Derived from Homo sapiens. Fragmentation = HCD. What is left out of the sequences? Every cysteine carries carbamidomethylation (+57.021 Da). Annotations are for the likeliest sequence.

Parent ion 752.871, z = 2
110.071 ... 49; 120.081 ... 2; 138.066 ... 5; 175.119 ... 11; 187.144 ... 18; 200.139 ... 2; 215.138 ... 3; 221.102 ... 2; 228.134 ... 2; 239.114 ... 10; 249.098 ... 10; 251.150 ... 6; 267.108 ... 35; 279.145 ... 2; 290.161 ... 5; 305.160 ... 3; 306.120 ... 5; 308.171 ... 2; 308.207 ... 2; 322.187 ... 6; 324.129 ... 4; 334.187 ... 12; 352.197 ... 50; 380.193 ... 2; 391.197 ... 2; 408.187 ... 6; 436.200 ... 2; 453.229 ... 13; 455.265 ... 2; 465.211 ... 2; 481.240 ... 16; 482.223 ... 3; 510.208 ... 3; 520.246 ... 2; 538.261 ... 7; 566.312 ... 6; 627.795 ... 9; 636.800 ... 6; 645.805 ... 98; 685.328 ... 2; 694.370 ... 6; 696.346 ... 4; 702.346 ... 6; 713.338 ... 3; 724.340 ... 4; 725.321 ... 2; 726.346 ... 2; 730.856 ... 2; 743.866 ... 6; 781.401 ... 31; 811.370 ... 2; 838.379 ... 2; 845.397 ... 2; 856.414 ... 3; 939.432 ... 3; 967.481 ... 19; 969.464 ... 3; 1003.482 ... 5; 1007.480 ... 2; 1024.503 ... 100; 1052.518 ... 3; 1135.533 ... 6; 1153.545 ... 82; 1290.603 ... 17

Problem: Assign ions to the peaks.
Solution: y1 +R at 175.119 | y2 +F at 322.187 | y3 +M at 453.229 | y4 +I at 566.312 | y5 +Q at 694.370 | y6 +S at 781.401 | y7 +W at 967.481 | y8 +G at 1024.503 | y9 +E at 1153.545 | y10 +H at 1290.603 | y10^2 at 645.805 | y11^2 +L at 702.346 | b2 +TL at 215.138 | b3 +H at 352.197 | b4 +E at 481.240 | b5 +G at 538.261 | b6 +W at 724.340 | b7 +S at 811.370 | b8 +Q at 939.432 | b9 +I at 1052.518 | y2-17 at 305.160 | y3-17 at 436.200 | y8-17 at 1007.480 | y9-18 at 1135.533 | y10-18^2 at 636.800 | b3-18 at 334.187 | b5-18 at 520.246 | a2 at 187.144 | a6 at 696.346 | p-18^2 at 743.866 | internal-HE-28 at 239.114 | internal-HE-18 at 249.098 | internal-LH at 251.150 | internal-HE at 267.108 | internal-HEG-18 at 306.120 | internal-HEG at 324.129 | internal-LHE at 380.193 | internal-HEGW at 510.208 | immonium H at 110.071 | immonium F at 120.081

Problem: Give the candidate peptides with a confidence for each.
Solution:
1. TLHEGWSQIMFR: 99%

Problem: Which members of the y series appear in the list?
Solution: y1, y2, y3, y4, y5, y6, y7, y8, y9, y10 and y11.